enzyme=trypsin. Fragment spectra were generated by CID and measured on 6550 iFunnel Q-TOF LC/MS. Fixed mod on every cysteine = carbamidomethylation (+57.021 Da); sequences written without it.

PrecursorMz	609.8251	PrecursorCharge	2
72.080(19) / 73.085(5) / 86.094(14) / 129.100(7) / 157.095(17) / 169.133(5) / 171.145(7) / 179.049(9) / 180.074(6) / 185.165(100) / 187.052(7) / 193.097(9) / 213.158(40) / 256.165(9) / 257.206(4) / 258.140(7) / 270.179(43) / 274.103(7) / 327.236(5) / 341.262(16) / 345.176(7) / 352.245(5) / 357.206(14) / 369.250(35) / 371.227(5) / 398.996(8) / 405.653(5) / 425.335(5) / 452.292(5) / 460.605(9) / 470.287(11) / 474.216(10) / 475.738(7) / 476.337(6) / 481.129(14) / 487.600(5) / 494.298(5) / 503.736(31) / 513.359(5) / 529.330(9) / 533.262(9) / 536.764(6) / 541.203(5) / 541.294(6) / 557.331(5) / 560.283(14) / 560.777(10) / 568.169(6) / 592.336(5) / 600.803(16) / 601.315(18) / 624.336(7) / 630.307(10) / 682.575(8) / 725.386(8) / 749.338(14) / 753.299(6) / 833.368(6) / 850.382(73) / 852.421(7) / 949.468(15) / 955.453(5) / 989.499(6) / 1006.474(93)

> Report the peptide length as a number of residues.
12 amino acid residues.

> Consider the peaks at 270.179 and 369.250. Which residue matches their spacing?
Subtraction gives 99.071, which matches the residue mass of valine (V) (99.068).

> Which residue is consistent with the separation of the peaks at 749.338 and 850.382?
Observed 101.044, residue mass 101.048, matched to threonine (T).

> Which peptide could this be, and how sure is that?
1. VIGVTSEGETAR (firm, 99%)

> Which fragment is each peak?
| m/z | ion |
|---|---|
| 533.262 | y5 |
| 749.338 | y7 |
| 850.382 | y8 |
| 949.468 | y9 |
| 1006.474 | y10 |
| 503.736 | y10++ |
| 560.283 | y11++ |
| 213.158 | b2 |
| 270.179 | b3 |
| 369.250 | b4 |
| 470.287 | b5 |
| 557.331 | b6 |
| 833.368 | y8-NH3 |
| 452.292 | b5-H2O |
| 725.386 | b8-H2O |
| 955.453 | b10-H2O |
| 185.165 | a2 |
| 529.330 | a6 |
| 600.803 | precursor-H2O++ |
| 601.315 | precursor-NH3++ |
| 129.100 | int GV-CO |
| 157.095 | int GV |
| 274.103 | int SEG |
| 345.176 | int GVTS |
| 371.227 | int IGVT |
| 72.080 | immonium V |
| 86.094 | immonium L/I |

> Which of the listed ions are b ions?
b2, b3, b4, b5 and b6.